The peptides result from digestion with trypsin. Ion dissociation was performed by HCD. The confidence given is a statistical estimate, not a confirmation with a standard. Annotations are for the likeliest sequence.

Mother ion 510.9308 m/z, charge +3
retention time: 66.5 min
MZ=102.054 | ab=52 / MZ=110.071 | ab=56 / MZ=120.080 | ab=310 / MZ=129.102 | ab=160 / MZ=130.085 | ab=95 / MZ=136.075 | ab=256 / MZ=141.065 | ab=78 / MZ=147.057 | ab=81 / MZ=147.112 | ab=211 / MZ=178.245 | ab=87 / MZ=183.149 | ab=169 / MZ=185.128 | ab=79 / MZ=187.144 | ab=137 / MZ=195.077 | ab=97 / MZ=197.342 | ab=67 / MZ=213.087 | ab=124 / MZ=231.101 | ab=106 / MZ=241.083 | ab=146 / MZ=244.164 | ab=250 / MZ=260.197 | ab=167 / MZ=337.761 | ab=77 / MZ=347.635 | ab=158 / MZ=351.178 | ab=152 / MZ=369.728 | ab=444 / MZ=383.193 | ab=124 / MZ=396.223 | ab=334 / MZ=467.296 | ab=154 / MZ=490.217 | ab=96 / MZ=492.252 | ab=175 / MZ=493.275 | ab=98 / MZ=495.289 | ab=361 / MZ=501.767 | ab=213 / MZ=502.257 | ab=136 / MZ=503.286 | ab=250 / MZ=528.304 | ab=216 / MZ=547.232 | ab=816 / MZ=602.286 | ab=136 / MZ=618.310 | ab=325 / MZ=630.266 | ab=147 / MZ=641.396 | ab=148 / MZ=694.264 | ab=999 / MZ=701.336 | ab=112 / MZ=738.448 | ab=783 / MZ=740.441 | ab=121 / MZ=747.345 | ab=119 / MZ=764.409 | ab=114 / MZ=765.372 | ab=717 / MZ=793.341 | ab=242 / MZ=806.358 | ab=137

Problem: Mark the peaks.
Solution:
| m/z | ion |
|---|---|
| 694.264 | b6 |
| 547.232 | b5 |
| 738.448 | y7 |
| 369.728 | y7^2 |
| 495.289 | int PIANV |
| 396.223 | int PIAN |
| 244.164 | y2 |
| 793.341 | b7 |
| 528.304 | y5 |
| 147.112 | y1 |
| 129.102 | y1-H2O |
| 347.635 | b6^2 |
| 641.396 | y6 |
| 630.266 | b6-CH4SO |
| 130.085 | y1-NH3 |
| 185.128 | int IA |

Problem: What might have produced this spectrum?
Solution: RSMDGM[+15.9949]VPIANVPK (probable, 90%); else RSM[+15.9949]DGMVPIANVPK (outside chance, 10%)
The fragments leave the site open.

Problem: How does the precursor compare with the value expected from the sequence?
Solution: Taking 510.9304 as the calculated m/z, the error equals +0.8 ppm.

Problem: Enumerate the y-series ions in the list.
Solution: y1, y2, y5, y6 and y7.

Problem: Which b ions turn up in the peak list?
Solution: b5, b6 and b7.

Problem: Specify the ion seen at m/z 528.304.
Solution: You are looking at y5 at m/z 528.304, which corresponds to the last 5 residues (ANVPK), charge 1+.